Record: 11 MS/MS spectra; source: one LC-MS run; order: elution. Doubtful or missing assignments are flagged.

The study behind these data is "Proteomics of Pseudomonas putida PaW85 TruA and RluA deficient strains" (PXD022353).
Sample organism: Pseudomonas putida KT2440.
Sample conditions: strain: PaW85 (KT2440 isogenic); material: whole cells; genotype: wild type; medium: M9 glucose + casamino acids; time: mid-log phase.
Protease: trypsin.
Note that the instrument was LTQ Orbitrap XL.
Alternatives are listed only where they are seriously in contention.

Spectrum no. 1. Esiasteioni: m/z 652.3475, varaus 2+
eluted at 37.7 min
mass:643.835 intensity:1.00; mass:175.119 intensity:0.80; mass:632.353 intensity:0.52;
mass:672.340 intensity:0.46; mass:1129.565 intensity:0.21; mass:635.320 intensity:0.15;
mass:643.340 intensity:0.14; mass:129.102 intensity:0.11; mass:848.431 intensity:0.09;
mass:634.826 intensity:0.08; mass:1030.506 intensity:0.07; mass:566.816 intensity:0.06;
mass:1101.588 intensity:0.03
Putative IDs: {"GNKRTDNMIVR": "very high"}
Formula: C52H94N20O17S | Monoisotopic mass: 1302.6827 Da | Share of listed intensity explained: 90% | Organism: Pseudomonas putida
Marked peaks: 643.835 [precursor-NH3 2+], 175.119 [y1], 632.353 [y5], 672.340 [b6], 1129.565 [b10], 643.340 [precursor-H2O 2+], 848.431 [y7], 1030.506 [b9], 566.816 [y9 2+]

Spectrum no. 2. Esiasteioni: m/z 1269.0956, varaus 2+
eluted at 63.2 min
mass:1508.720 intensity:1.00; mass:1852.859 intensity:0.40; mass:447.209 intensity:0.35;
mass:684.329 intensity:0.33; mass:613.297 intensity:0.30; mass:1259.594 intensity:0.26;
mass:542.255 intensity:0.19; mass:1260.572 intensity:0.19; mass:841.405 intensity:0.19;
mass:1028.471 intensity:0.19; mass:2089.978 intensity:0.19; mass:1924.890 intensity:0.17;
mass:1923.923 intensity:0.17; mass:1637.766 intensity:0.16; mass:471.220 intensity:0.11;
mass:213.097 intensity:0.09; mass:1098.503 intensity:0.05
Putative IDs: {"AAQEAAAASQEPALEAADEHKPHHG as its M+1 isotope": "high"}
Formula: C106H162N34O39 | Monoisotopic mass: 2535.1738 Da | Share of listed intensity explained: 88%
Marked peaks: 1508.720 [y14], 1852.859 [y17], 447.209 [y4], 684.329 [b8], 613.297 [b7], 1259.594 [precursor-H2O 2+], 542.255 [b6], 841.405 [y7], 1028.471 [b11], 2089.978 [b21], 1637.766 [y15], 471.220 [b5], 213.097 [y2], 1098.503 [y10]

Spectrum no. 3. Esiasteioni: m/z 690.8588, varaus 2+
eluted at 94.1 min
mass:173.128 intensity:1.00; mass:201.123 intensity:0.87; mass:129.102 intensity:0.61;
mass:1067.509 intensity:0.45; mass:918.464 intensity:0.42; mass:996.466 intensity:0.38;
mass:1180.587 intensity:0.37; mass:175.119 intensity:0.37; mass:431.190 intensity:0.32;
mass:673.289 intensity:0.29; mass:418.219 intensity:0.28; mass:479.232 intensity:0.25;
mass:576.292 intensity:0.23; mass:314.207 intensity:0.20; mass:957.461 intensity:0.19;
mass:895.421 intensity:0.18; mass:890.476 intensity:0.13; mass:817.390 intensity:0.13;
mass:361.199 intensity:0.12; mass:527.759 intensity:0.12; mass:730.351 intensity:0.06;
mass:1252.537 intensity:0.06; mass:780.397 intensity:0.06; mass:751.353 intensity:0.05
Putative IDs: {"TVLATDNSIYQR": "very high"}
Formula: C59H97N17O21 | Monoisotopic mass: 1379.7045 Da | Share of listed intensity explained: 54% | Organism: Pseudomonas putida
Marked peaks: 173.128 [a2], 201.123 [b2], 1067.509 [y9], 996.466 [y8], 1180.587 [y10], 175.119 [y1], 314.207 [b3], 895.421 [y7], 780.397 [y6]

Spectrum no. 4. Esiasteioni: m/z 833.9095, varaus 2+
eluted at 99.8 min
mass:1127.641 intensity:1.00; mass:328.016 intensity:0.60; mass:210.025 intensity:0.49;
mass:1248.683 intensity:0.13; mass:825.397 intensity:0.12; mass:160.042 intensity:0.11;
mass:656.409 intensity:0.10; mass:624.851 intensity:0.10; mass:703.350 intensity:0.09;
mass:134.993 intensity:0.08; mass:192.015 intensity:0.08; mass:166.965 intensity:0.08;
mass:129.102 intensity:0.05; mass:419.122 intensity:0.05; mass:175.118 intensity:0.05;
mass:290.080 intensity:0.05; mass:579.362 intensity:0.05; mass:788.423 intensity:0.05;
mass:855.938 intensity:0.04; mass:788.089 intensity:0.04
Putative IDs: {"C(cam)EEPKDLTDLYKR": "high"}
Formula: C71H115N19O25S | Monoisotopic mass: 1665.8032 Da | Share of listed intensity explained: 16% | Organism: Pseudomonas putida
Marked peaks: 1248.683 [y10], 825.397 [precursor-NH3 2+], 624.851 [y10 2+], 419.122 [b3], 175.118 [y1], 290.080 [b2], 579.362 [y4]

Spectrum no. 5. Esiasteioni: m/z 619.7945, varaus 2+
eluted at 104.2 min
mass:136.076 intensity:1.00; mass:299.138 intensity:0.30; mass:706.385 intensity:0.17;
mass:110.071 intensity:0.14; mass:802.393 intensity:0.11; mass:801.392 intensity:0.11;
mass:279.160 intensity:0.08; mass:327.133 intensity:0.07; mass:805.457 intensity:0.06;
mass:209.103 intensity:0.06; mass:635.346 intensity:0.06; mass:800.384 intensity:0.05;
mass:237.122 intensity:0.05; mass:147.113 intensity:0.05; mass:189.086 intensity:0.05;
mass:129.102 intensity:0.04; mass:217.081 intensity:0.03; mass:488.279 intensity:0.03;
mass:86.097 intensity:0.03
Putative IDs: {"DTGC(cam)VAFGNGLK": "very high"}
Formula: C52H83N15O18S | Monoisotopic mass: 1237.5761 Da | Share of listed intensity explained: 21%
Marked peaks: 706.385 [y7], 805.457 [y8], 635.346 [y6], 147.113 [y1], 189.086 [a2], 129.102 [y1-H2O], 217.081 [b2], 488.279 [y5], 86.097 [imm. L/I]

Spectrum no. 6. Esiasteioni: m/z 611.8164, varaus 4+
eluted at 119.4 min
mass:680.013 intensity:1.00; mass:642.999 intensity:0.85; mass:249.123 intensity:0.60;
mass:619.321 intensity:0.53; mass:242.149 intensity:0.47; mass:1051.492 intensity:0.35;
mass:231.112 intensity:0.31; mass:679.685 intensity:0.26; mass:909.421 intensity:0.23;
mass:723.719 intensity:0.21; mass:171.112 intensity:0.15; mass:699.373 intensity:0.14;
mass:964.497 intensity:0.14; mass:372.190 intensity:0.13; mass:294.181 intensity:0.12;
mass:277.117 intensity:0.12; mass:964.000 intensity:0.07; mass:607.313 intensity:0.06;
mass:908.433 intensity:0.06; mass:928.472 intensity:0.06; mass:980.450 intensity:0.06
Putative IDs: {"EFLQAGASKDHFRDVGLHAAFK": "low"}
Marked peaks: 642.999 [y18 3+], 249.123 [a2], 619.321 [y17 3+], 242.149 [int. LQ], 171.112 [int. GL], 699.373 [y12 2+], 964.497 [y18 2+ iso1], 372.190 [b3-H2O], 294.181 [y2], 277.117 [b2], 964.000 [y18 2+], 607.313 [precursor-H2O 4+], 928.472 [y17 2+]

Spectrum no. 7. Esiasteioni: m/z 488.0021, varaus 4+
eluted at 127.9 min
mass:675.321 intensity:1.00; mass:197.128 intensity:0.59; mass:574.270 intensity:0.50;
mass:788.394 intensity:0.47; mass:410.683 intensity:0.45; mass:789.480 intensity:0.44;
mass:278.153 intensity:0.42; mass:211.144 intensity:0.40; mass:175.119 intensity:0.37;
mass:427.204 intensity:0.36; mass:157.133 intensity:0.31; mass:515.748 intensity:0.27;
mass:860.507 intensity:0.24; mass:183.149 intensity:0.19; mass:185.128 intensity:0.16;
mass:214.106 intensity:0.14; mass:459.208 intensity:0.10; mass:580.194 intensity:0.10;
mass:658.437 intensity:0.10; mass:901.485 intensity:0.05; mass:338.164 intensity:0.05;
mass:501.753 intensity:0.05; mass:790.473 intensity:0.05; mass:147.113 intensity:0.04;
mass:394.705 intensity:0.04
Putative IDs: {"QLQESHDPLIITFHDR": "high"}
Formula: C86H133N25O27 | Monoisotopic mass: 1947.9803 Da | Share of listed intensity explained: 57% | Organism: Pseudomonas putida
Marked peaks: 675.321 [y5], 574.270 [y4], 410.683 [b7-H2O 2+], 211.144 [int. PL], 175.119 [y1], 427.204 [y3], 515.748 [b9-H2O 2+], 183.149 [int. PL-CO], 214.106 [y3 2+], 459.208 [b8-H2O 2+], 901.485 [y7], 338.164 [y5 2+], 394.705 [y6 2+]

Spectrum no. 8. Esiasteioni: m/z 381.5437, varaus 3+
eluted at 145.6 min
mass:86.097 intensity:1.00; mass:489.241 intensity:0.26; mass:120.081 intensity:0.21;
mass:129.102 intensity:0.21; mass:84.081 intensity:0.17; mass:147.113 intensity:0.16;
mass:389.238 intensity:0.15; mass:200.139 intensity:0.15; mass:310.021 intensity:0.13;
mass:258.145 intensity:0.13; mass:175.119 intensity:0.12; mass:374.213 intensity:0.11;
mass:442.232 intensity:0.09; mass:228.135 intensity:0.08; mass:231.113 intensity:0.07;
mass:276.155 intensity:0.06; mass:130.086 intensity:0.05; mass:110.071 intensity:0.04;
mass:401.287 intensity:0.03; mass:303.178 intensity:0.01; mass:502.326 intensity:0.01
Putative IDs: {"NIVDVLDAQR": "very high"}
Formula: C48H83N15O17 | Monoisotopic mass: 1141.6091 Da | Share of listed intensity explained: 56% | Organism: Pseudomonas putida
Marked peaks: 86.097 [imm. L/I], 489.241 [y4], 200.139 [a2], 175.119 [y1], 374.213 [y3], 442.232 [b4], 228.135 [b2], 303.178 [y2]

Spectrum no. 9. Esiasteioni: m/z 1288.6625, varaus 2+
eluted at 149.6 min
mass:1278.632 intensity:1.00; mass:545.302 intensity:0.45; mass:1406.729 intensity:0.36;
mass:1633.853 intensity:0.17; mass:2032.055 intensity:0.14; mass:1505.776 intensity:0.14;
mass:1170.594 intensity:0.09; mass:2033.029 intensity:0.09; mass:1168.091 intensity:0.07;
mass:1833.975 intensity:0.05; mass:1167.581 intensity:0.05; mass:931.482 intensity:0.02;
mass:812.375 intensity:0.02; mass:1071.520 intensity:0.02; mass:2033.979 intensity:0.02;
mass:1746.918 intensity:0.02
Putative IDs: {"ELGSGVEASIQVKPSYGLTDGEIAR": "high"}
Formula: C111H182N30O40 | Monoisotopic mass: 2575.3130 Da | Share of listed intensity explained: 96% | Organism: Pseudomonas putida
Marked peaks: 1278.632 [y12], 545.302 [y5], 1406.729 [y13], 1633.853 [y15], 2032.055 [b20], 1505.776 [y14], 1170.594 [b12], 1168.091 [y23 2+ iso1], 1833.975 [y17], 1167.581 [y23 2+], 931.482 [y9], 812.375 [b9-H2O], 1071.520 [b11], 1746.918 [y16]

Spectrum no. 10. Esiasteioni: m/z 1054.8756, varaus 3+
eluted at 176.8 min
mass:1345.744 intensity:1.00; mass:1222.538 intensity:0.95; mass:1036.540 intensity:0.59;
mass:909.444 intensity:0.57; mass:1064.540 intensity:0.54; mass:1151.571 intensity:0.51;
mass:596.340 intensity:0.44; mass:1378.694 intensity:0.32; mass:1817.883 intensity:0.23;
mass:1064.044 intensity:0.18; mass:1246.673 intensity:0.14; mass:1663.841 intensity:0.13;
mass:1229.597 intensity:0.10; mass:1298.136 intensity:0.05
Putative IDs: {"GSVLVLHGASDPLVPKEQLPAFEDEMNAAK": "low"}
Marked peaks: 1345.744 [b14], 1222.538 [y11], 1036.540 [b11], 909.444 [y16 2+], 596.340 [int. PKEQL], 1817.883 [y16], 1064.044 [y19 2+], 1246.673 [b13]

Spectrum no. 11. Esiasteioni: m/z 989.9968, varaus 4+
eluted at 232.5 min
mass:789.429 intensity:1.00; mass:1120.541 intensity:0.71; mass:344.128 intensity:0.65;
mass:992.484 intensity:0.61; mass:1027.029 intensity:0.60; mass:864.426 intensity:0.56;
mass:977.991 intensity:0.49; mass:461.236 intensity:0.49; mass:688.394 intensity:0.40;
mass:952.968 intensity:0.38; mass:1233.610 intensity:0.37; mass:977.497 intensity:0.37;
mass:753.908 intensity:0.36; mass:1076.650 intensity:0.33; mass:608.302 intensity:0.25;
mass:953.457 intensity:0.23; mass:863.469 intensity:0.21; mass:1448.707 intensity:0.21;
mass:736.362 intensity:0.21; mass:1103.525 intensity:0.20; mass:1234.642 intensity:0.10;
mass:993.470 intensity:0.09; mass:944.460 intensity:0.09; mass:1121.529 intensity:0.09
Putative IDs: {"AKVSLVHIVEPMAMAFGGDVPMDLSQLQQQQFDQAK": "high"}
Formula: C174H278N46O53S3 | Monoisotopic mass: 3955.9635 Da | Share of listed intensity explained: 92% | Organism: Pseudomonas putida
Marked peaks: 789.429 [b15 2+], 1120.541 [y9], 344.128 [int. PMD], 992.484 [y8], 1027.029 [b20 2+], 864.426 [y7], 977.991 [b19 2+ iso1], 461.236 [y4], 688.394 [b13 2+], 952.968 [y16 2+], 1233.610 [y10], 977.497 [b19 2+], 753.908 [b14 2+], 1076.650 [b10], 608.302 [y5], 1448.707 [y12], 736.362 [y6], 1103.525 [y9-NH3], 944.460 [y16-NH3 2+]